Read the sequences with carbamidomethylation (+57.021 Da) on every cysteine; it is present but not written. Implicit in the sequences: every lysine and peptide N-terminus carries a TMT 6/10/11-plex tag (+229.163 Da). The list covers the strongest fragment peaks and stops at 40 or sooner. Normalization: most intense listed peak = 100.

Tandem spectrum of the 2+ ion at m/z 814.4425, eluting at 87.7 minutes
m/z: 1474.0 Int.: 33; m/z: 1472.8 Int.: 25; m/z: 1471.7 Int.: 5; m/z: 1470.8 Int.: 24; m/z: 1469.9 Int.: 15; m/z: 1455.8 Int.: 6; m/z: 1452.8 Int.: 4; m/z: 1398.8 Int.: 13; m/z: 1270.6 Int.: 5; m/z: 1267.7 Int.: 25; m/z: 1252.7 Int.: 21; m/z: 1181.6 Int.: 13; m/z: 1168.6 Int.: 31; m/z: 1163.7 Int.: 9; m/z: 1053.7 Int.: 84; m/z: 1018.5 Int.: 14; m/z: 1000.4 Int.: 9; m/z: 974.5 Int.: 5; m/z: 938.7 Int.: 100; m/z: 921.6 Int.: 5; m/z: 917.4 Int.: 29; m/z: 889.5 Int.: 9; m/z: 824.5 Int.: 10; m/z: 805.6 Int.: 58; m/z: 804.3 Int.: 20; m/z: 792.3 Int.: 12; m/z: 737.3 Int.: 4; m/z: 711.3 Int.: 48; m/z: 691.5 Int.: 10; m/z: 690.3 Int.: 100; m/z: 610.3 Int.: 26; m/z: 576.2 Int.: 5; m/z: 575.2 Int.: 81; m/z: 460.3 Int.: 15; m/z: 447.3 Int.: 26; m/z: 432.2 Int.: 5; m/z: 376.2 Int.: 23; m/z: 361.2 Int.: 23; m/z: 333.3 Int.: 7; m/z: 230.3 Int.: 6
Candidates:
  MVDDNITYAK	very strong, 99%
Elemental formula: C66[13C]8H120N14[15N]2O22S | Precursor error: +0.7 ppm | Bonds covered: 9 of 9 | Protein: Nucleolar protein 56 (PAPYR_10545, A0ABQ8UBD6) | Observed mass: 1626.870 Da | Order not fixed by the main ion series: none
Fragment assignments: 333.3 a1; 361.2 b1; 376.2 y1; 432.2 a2; 447.3 y2; 460.3 b2; 575.2 b3; 576.2 b3 isotope; 610.3 y3; 690.3 b4; 711.3 y4; 804.3 b5; 805.6 p-H2O++; 824.5 y5; 889.5 a6; 917.4 b6; 921.6 y6-NH3; 938.7 y6; 1000.4 b7-H2O; 1018.5 b7; 1053.7 y7; 1163.7 b8-H2O; 1168.6 y8; 1181.6 b8; 1252.7 b9; 1267.7 y9

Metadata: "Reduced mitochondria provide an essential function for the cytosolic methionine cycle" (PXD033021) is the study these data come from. The analysed material came from Paratrimastix pyriformis. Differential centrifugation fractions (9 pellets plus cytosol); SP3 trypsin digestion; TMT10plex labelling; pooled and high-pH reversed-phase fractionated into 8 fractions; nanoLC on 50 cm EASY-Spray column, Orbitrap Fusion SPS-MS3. Recorded for this sample: material: cells; tmt channels: differential centrifugation subcellular fractions (LOPIT). Proteins were proteolysed with trypsin. The mass spectrometer used was Orbitrap Fusion, with CID as the fragmentation method. MS2 resolution: low (0.5 m/z tolerance).